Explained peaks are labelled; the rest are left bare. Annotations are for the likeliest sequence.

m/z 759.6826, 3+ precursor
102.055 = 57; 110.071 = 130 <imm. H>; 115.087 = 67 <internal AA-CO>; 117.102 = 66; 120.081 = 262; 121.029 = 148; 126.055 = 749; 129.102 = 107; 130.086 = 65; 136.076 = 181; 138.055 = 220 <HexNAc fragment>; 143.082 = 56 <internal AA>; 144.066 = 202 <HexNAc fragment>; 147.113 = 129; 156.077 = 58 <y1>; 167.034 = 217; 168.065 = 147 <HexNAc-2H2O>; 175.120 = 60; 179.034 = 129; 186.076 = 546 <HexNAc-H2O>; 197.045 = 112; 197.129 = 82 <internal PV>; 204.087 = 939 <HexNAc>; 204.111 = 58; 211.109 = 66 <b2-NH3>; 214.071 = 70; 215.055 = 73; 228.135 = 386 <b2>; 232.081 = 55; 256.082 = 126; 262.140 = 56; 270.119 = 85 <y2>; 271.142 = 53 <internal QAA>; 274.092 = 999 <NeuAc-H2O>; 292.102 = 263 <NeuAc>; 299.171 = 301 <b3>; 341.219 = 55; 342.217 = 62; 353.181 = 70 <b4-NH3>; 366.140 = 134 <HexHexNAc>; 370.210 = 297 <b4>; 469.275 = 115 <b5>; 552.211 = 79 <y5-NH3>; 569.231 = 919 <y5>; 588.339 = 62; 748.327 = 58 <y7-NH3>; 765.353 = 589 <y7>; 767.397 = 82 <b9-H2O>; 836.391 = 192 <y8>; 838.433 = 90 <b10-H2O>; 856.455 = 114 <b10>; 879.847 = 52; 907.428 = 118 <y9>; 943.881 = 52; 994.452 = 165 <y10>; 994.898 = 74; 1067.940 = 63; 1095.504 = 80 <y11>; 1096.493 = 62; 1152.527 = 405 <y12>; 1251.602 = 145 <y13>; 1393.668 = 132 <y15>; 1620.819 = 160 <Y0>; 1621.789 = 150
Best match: VQAAVGTSAAPVPSDNH and O-linked sugar of composition HexNAc1Hex1NeuAc1 (+656.228 Da), position not fixed by the fragments (probable)

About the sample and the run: Sampled organism(s): Homo sapiens. Protease: trypsin. The method of fragmentation was HCD.